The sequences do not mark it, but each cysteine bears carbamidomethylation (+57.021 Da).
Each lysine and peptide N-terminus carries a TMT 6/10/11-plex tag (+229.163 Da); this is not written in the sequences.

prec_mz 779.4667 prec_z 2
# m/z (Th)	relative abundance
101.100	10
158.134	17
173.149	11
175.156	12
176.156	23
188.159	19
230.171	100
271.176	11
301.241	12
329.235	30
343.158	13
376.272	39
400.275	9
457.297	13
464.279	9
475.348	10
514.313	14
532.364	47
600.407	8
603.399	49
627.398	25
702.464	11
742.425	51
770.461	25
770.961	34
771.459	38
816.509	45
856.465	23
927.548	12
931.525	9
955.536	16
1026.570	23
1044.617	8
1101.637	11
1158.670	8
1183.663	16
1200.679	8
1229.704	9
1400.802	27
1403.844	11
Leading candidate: VAGGLDNVAGVK
How sure: almost certain
Modifications: only the fixed ones; Chemical formula: C63[13C]8H122N16[15N]2O20; Calculated monoisotopic mass: 1556.9292 Da; Matched intensity: 78%; Bond coverage: 11 of 11
Peaks accounted for:
ion	m/z
whole tag	230.171
a1	301.241
b1	329.235
int LDN	343.158
y1	376.272
b2	400.275
b3	457.297
y2	475.348
b4	514.313
y3	532.364
y4	603.399
b5	627.398
y5	702.464
b6	742.425
precursor-H2O^2	770.461
precursor-NH3^2	770.961
precursor-NH3^2+i	771.459
y6	816.509
b7	856.465
y7	931.525
b8	955.536
b9	1026.570
y8	1044.617
y9	1101.637
y10	1158.670
y11	1229.704

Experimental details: The study profiles the proteins of extracellular vesicles isolated from the culture medium of the microalga Haematococcus pluvialis at three growth stages (green vegetative motile, green nonmotile, red nonmotile cyst), grown under high light and sodium acetate stress. Two biological replicates per stage were TMT-labelled, pooled, and fractionated by HPLC before LC-MS/MS. Conditions of this sample: organism: Haematococcus pluvialis; material: extracellular vesicles from culture medium; treatment: high light (350 µmol/m2/s) and sodium acetate (45 mM) stress; extract: exosome protein extraction kit, tryptic peptides; method: TMT labelling, HPLC fractionation, LC-MS/MS. Digestion enzyme: trypsin.